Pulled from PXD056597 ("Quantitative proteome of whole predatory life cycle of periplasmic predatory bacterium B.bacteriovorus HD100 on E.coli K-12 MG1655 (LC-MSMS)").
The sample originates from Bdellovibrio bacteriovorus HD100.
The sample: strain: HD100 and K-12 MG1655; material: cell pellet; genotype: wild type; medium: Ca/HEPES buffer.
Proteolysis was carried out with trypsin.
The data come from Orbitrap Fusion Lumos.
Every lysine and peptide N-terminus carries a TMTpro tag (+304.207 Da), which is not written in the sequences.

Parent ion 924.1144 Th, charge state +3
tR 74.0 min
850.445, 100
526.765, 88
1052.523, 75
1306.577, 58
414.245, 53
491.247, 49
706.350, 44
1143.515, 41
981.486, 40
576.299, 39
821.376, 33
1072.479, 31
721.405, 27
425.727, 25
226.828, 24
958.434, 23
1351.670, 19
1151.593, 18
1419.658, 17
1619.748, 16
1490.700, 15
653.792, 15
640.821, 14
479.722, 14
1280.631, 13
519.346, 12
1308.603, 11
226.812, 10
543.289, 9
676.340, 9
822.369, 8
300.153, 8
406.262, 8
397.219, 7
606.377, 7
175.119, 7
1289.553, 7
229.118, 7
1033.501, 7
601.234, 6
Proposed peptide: TLSDEMAVEAIYANHDYEPAAR
Match confidence: 99%
PTMs: only the fixed ones; Mass error: -1.0 ppm; Matched intensity: 71%; Bond coverage: 19 of 21; Order taken from the database: P19-A21
Peaks accounted for: 175.119 y1, 229.118 int VE, 300.153 int AVE, 397.219 y4-NH3, 406.262 b1, 414.245 y4, 479.722 y8²⁺, 519.346 b2, 543.289 y5, 606.377 b3, 653.792 y11²⁺, 706.350 y6, 721.405 b4, 821.376 y7, 850.445 b5, 958.434 y8, 981.486 b6, 1052.523 b7, 1072.479 y9, 1143.515 y10, 1151.593 b8, 1280.631 b9, 1289.553 y11-NH3, 1306.577 y11, 1351.670 b10, 1419.658 y12, 1490.700 y13, 1619.748 y14